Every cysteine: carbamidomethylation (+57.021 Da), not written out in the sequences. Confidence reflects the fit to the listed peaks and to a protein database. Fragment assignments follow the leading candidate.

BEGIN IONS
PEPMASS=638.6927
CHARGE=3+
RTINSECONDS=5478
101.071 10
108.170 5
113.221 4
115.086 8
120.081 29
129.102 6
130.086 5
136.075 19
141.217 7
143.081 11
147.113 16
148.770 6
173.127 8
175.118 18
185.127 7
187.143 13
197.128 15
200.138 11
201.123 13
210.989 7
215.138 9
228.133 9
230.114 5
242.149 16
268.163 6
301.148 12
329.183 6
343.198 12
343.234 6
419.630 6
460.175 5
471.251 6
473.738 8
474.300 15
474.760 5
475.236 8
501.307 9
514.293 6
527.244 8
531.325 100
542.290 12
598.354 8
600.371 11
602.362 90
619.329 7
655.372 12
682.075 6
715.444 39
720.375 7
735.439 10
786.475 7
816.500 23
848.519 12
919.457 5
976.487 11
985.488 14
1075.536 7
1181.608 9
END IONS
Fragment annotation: y1 +R 175.118, y4 +SLV 474.300, y5 +G 531.325, y6 +A 602.362, y7 +L 715.444, y8 +T 816.500, b2 +AA 143.081, b3 +V 242.149, b4 +T 343.198, b5 +Q 471.251, b6 +A 542.290, b7 +L 655.372, b10 +NTD 985.488, y5-NH3 514.293, b12-H2O 1181.608, a2 115.086, internal VT-CO 173.127, internal AL 185.127, internal LT-CO 187.143, internal LT-H2O 197.128, internal LN-CO 200.138, internal VT 201.123, internal LT 215.138, internal LN 228.133, internal TQ 230.114, internal TQA 301.148, internal VTQ 329.183, imm(Q) 101.071
Plausible peptides:
  AAVTQALNTDLTLAGSLVR 0.99
Mods: none
Chemical formula: C82H144N24O28
Calculated mass: 1913.0582 Da
Precursor error: -1.0 ppm
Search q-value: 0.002
Protein: Peroxidase (AXG93_3698s1040, A0A176VXC1)
Protein positions: 58-76
Organism: Marchantia polymorpha
Neutral mass: 1913.056 Da

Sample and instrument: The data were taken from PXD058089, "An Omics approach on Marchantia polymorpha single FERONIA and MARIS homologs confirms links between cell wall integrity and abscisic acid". Sampled organism(s): Marchantia polymorpha. The sample: run type: fraction series; material: thallus with rhizoids; pooled conditions: Tak-1, Tak-2, Mpfer-1, Mpmri-1; extract: strong cation exchange fractionation; fraction: SCX fraction 5. Digest: trypsin. Instrument and fragmentation method: Q Exactive Plus, HCD.